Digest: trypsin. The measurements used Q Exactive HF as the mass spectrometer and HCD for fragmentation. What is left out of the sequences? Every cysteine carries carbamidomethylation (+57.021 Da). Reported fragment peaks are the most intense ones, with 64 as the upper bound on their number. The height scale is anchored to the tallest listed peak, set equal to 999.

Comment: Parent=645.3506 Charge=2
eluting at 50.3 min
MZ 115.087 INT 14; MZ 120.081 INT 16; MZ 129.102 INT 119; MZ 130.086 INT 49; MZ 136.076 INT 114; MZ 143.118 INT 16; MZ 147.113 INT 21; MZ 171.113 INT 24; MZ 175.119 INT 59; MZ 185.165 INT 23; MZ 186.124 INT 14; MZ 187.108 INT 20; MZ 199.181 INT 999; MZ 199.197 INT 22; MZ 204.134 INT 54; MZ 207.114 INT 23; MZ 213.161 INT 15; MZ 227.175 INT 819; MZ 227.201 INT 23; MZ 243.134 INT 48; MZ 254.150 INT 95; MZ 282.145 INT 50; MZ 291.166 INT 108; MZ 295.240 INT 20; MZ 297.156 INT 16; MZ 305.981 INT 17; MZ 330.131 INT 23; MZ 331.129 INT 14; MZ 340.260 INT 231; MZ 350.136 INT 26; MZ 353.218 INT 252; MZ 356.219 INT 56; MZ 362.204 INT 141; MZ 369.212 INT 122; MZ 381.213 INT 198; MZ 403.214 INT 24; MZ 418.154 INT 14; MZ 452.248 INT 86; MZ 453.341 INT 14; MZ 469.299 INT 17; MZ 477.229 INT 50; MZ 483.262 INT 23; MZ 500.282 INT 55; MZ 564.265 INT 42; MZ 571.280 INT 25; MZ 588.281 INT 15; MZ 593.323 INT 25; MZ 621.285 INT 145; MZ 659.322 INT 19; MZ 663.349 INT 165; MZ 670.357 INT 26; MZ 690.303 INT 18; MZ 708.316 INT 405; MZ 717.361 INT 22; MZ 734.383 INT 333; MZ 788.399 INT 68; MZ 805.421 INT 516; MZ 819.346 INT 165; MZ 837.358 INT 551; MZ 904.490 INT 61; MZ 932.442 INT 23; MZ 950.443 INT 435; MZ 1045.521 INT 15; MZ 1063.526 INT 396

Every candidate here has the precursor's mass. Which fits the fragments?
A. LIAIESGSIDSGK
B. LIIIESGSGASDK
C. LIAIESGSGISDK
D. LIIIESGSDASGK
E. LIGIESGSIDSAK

The peptide is LIIIESGSDASGK (D). b and y ions with a match: 5 for A, 11 for B, 3 for C, 14 for D and 3 for E.

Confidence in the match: near certain
Matched peaks:
mz,ion
129.102,y1-H2O
130.086,y1-NH3
147.113,y1
186.124,y2-H2O
187.108,y2-NH3
199.181,a2
204.134,y2
227.175,b2
243.134,int(IE)
291.166,y3
340.260,b3
356.219,int(IIE)
362.204,y4
453.341,b4
469.299,int(IIIE)
477.229,y5
564.265,y6
621.285,y7
690.303,y8-H2O
708.316,y8
819.346,y9-H2O
837.358,y9
950.443,y10
1045.521,y11-H2O
1063.526,y11